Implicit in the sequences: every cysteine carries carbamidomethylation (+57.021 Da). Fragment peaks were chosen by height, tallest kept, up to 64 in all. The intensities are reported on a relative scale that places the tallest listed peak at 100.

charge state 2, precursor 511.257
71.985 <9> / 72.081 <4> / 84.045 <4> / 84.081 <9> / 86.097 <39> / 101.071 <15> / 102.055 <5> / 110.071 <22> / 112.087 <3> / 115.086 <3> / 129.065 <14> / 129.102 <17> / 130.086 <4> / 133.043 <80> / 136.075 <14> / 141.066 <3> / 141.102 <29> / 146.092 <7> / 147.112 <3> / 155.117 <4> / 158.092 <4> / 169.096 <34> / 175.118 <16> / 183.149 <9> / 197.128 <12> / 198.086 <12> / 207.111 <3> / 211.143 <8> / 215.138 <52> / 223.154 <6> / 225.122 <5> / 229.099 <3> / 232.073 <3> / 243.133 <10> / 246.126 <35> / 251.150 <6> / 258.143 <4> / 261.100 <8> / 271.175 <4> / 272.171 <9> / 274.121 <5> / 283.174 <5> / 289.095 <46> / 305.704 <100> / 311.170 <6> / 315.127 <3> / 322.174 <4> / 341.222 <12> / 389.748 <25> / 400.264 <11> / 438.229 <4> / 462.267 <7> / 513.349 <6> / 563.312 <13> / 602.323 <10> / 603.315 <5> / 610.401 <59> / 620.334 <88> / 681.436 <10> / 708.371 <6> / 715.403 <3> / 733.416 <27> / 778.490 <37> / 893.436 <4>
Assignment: GACIGTSSLR (0.99)
Modifications: only the fixed ones
Backbone bonds with an ion: 6 of 9
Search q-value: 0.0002
Source protein: Porphobilinogen deaminase (hemC, A0A0K2GB73)
Residues: 127-136
Measured neutral mass: 1020.499 Da
Order not fixed by the main ion series: G1-A2, S7-L9
Ion assignments: y1 175.118, y4 462.267, y5 563.312, y6 620.334, y7 733.416, b2 129.065, b3 289.095, y1-NH3 158.092, y2-NH3 271.175, y6-H2O 602.323, y7-H2O 715.403, a2 101.071, a3 261.100, immonium L/I 86.097, immonium R-NH3 112.087, immonium C(cam) 133.043
Probably co-isolated: ELPAPIKPR, charge 2, m/z 510.81; its peaks: b2 243.133, y2 272.171, y3 400.264, y4 513.349, y5 610.401, y6 681.436, y7 778.490

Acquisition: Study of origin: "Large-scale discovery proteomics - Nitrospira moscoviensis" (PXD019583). Material from Nitrospira moscoviensis was analysed. Recorded for this sample: run type: fraction series; strain: M-1; genome: NZ_CP011801.1; material: cells; medium: NOB mineral salts medium with nitrite; setting: membrane bioreactor, steady state; extract: soluble protein fraction, high pH reversed-phase fractionated; fraction: high pH fraction 3. enzyme=trypsin. The peptides were measured on Q Exactive.